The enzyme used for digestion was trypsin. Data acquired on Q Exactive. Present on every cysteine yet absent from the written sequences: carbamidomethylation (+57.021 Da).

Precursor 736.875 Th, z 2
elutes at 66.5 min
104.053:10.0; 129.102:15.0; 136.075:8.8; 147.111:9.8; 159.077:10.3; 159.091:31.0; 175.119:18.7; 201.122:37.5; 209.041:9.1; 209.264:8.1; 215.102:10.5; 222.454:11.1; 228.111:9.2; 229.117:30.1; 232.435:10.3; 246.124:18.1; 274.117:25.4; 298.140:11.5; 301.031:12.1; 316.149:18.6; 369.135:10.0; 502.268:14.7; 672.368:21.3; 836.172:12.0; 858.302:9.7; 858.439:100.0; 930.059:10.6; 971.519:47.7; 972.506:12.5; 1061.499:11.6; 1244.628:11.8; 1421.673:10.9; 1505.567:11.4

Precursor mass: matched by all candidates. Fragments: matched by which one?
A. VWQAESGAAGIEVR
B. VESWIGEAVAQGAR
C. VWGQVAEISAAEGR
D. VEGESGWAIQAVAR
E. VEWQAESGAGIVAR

Answer: B, VESWIGEAVAQGAR. b and y ions that find a matching peak: 1 for A, 8 for B, 1 for C, 3 for D and 3 for E.

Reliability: 99%
Peak identities: 175.119 [y1]; 502.268 [y5]; 672.368 [y7]; 858.439 [y9]; 971.519 [y10]; 1244.628 [y12]; 229.117 [b2]; 316.149 [b3]; 298.140 [b3-H2O]; 201.122 [a2]; 246.124 [internal-SW-CO]; 274.117 [internal-SW]; 159.091 [W immonium]